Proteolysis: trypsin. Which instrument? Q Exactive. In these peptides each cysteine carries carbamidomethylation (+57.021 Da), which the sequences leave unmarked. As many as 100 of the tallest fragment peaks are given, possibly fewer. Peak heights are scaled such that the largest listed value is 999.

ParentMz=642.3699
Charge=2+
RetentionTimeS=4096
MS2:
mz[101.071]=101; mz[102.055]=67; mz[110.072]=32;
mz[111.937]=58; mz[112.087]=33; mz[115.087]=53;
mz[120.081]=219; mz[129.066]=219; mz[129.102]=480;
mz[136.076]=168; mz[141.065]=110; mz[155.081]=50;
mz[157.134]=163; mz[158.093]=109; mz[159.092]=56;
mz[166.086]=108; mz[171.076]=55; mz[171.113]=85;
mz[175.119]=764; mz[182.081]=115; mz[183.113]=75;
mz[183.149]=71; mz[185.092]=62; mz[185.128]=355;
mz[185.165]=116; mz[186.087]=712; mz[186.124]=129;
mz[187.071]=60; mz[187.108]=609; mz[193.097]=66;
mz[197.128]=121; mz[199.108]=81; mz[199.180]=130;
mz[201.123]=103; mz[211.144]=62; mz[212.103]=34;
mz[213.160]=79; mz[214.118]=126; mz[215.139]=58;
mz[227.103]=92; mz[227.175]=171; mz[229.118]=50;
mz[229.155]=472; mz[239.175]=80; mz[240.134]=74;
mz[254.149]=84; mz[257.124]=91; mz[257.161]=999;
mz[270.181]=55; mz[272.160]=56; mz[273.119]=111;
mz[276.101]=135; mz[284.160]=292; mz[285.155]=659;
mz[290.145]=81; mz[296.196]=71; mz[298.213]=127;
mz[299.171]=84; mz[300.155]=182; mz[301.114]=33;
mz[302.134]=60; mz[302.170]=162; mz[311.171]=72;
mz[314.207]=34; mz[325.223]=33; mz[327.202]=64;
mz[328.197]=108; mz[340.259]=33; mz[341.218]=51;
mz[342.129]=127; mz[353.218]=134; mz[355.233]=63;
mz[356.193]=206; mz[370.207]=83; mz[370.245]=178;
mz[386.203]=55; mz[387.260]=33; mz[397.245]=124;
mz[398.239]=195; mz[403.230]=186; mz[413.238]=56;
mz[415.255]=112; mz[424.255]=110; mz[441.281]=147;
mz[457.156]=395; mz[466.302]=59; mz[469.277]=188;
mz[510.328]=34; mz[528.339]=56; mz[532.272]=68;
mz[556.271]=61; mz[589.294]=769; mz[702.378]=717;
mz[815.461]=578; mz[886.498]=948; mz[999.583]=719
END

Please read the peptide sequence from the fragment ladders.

A neutral mass of 1282.725 Da follows from the precursor at m/z 642.3699 with charge 2+.

Reading the y ions from the C-terminus, with water plus a proton (19.018) as the start:
y1 175.119: +156.101 = R
y2 290.145: +115.026 = D
y3 403.230: +113.085 = L/I
y4 532.272: +129.042 = E
y5 589.294: +57.022 = G
y6 702.378: +113.084 = L/I
y7 815.461: +113.083 = L/I
y8 886.498: +71.037 = A
y9 999.583: +113.085 = L/I
From the last y ion to the whole peptide (MH+): 284.15 = a gap that fits Q + R (order open)

b series, reading in from the N-terminus, initial value a proton (1.007):
b(n) 129.066: +128.059 = a gap that fits Q, or A + G (order open)
b(n) 186.087: +57.021 = G
b(n) 285.155: +99.068 = V
b(n) 398.239: +113.084 = L/I
b(n) 469.277: +71.038 = A

That gives {128.059}GVLALLGELDR; these steps do not settle the rest. Each L may be isoleucine.

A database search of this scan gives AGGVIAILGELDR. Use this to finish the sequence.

128.059 Da is AG, whose residues add up to 128.059.
Calculated mass 1282.725 Da; observed 1282.725 Da.

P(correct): 99%
Peak annotations:
  101.071 a2+
  102.055 immonium E
  112.087 immonium R-NH3
  129.066 b2+
  157.134 int. IA-CO
  158.093 a3+
  171.113 int. LG
  175.119 y1+
  185.128 int. IA
  185.165 int. VI-CO
  186.087 b3+
  187.071 int. GE
  199.180 int. IL-CO
  201.123 int. LD-CO
  213.160 int. VI
  214.118 int. GGV
  227.175 int. IL
  229.118 int. LD
  257.161 a4+
  270.181 int. GVI
  273.119 y2-NH3+
  285.155 b4+
  290.145 y2+
  298.213 int. IAI
  300.155 int. LGE
  327.202 int. GGVI
  341.218 int. GVIA
  355.233 int. AILG
  370.245 a5+
  386.203 y3-NH3+
  398.239 b5+
  403.230 y3+
  413.238 int. ILGE
  441.281 a6+
  469.277 b6+
  532.272 y4+
  589.294 y5+
  702.378 y6+
  815.461 y7+
  886.498 y8+
  999.583 y9+